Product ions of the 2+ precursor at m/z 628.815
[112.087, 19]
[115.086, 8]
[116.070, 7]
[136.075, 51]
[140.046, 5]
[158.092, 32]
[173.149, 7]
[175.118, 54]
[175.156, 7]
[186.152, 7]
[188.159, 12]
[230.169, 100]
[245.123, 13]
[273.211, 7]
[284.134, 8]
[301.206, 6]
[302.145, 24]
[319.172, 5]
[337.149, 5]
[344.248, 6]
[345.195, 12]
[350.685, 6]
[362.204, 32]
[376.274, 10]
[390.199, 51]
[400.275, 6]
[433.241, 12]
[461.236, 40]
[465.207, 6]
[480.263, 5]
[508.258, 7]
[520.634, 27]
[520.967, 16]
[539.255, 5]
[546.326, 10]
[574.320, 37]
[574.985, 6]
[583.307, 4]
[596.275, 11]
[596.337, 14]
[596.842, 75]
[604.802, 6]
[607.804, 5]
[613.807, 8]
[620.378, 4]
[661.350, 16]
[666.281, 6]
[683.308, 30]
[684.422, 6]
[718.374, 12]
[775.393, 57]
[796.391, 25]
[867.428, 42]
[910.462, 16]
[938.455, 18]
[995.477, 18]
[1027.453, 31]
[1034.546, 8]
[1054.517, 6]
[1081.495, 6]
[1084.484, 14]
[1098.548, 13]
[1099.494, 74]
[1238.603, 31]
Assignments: 112.087 (imm. R-NH3), 136.075 (imm. Y), 158.092 (y1-NH3), 175.118 (y1), 230.169 (intact tag), 245.123 (y2-NH3), 302.145 (y3-NH3), 319.172 (y3), 362.204 (a1), 390.199 (b1), 433.241 (a2), 461.236 (b2), 465.207 (y4-NH3), 539.255 (y5), 546.326 (a3), 574.320 (b3), 596.275 (y6), 661.350 (b4), 666.281 (y7-NH3), 683.308 (y7), 718.374 (b5), 775.393 (b6), 796.391 (y8), 867.428 (y9), 910.462 (a7), 938.455 (b7), 995.477 (b8)
Sequence: [TMT6plex]-C[Carbamidomethyl]AISGGYGSR
ID confidence: 99%
Formula: C49[13C]4H86N15[15N]O17S
Theoretical neutral mass: 1255.6182 Da
Cleavages seen: 9 of 9
Neutral mass: 1255.615 Da
Cleavage: one end was not made by the enzyme

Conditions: The analysed material came from Nematostella vectensis. Conditions of this sample: material: decellularized mesoglea (extracellular matrix). Enzyme used for proteolysis: trypsin. Instrument: Q Exactive.